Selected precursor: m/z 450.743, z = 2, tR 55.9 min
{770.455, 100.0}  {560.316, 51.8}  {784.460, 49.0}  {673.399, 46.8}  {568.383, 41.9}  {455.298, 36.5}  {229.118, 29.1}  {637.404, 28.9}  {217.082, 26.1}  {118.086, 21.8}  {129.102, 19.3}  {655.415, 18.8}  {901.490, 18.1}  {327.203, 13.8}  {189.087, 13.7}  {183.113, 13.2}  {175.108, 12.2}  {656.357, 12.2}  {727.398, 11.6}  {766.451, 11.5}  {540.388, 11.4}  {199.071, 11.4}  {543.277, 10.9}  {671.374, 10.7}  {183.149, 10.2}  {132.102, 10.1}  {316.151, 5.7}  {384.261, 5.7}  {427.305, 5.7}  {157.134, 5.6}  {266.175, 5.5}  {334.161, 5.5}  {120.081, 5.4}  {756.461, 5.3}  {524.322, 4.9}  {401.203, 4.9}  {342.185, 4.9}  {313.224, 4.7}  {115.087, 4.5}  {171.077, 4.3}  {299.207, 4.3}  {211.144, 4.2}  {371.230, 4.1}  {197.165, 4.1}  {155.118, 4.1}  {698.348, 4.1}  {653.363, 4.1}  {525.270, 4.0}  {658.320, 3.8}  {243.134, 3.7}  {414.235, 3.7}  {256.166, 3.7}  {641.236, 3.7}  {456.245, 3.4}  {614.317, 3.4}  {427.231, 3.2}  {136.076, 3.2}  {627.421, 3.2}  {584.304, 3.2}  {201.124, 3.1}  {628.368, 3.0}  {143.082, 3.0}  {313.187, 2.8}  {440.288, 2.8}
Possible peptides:
- AALEAQNAL | probable
Modified residues: none; Theoretical neutral mass: 899.4712 Da; Explained intensity: 4%; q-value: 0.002; Observed mass: 899.471 Da; Order taken from the database: E4-A5
Assignments: 115.087 a2, 132.102 y1, 143.082 b2, 256.166 b3, 427.231 y4-H2O, 456.245 b5, 584.304 b6, 698.348 b7
Apparently also in the isolation window: KLAAAISEV, 2+, precursor 451.27. Ions: 118.086 y1, 313.224 b3, 334.161 y3, 384.261 b4, 455.298 b5, 568.383 b6, 655.415 b7, 784.460 b8

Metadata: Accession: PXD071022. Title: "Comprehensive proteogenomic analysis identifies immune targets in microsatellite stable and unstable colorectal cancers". The biological source of the sample is Homo sapiens. Recorded for this sample: material: primary tumor tissue (colon); clinical group: colorectal adenocarcinoma; extract: HLA class I peptides (W6/32 immunoprecipitation). Protease: none. The experiment used Orbitrap Ascend as its mass spectrometer.